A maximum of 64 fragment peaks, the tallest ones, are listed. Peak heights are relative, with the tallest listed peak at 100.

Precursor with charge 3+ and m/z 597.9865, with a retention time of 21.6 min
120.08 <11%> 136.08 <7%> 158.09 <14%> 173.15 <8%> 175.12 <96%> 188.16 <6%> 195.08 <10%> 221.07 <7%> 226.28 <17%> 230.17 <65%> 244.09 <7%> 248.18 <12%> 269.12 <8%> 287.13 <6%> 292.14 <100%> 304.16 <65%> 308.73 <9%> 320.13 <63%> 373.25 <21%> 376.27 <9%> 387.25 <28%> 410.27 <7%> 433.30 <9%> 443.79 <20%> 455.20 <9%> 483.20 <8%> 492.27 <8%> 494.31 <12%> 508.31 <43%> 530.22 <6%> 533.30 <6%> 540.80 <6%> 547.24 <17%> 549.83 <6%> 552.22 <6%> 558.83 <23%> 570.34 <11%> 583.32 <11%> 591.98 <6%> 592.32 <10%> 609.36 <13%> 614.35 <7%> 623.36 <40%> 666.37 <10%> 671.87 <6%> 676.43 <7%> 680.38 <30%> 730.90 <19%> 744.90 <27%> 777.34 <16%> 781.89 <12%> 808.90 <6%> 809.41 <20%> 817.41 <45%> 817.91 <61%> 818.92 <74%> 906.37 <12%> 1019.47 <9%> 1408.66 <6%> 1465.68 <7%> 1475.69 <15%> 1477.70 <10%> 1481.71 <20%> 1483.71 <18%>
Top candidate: [TMT6plex]-GK[TMT6plex]ELETENEER (confident, 99%)
Modifications: a TMT 6/10/11-plex tag on the N-terminus and a TMT 6/10/11-plex tag on K2 | Elemental formula: C69[13C]8H128N18[15N]2O28 | Calculated monoisotopic mass: 1790.9416 Da | Explained intensity: 45% | Cleavages seen: 8 of 10 | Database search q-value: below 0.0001 | Protein: Mitochondrial nucleoid-associated protein 1 (MTNAP1, Q9BSJ5) | Organism: Homo sapiens | Neutral mass: 1790.938 Da | Order not shown by the fragments: G1-E3
What each peak is:
mz,ion
158.09,y_1-NH3+
175.12,y_1+
230.17,cleaved tag
287.13,y_2-NH3+
304.16,y_2+
387.25,b_3++
443.79,b_4++
508.31,b_5++
530.22,y_4-NH3+
547.24,y_4+
549.83,b_6-H2O++
558.83,b_6++
591.98,p-H2O+++
592.32,p-NH3+++
614.35,b_7-H2O++
623.36,b_7++
671.87,b_8-NH3++
680.38,b_8++
744.90,b_9++
777.34,y_6+
809.41,b_10++
906.37,y_7+
1019.47,y_8+

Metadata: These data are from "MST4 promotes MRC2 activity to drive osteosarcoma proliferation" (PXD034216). The sample analysed here came from Homo sapiens. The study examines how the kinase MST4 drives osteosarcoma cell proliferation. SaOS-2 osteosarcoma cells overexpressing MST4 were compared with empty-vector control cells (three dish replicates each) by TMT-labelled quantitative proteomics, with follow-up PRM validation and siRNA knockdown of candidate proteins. The sample: strain: SaOS-2; material: osteosarcoma cells; tmt mix: MST4 overexpression and empty vector control, three replicates each. Digestion enzyme: trypsin. The peptide ions were fragmented by HCD; the mass spectrometer was Orbitrap Fusion.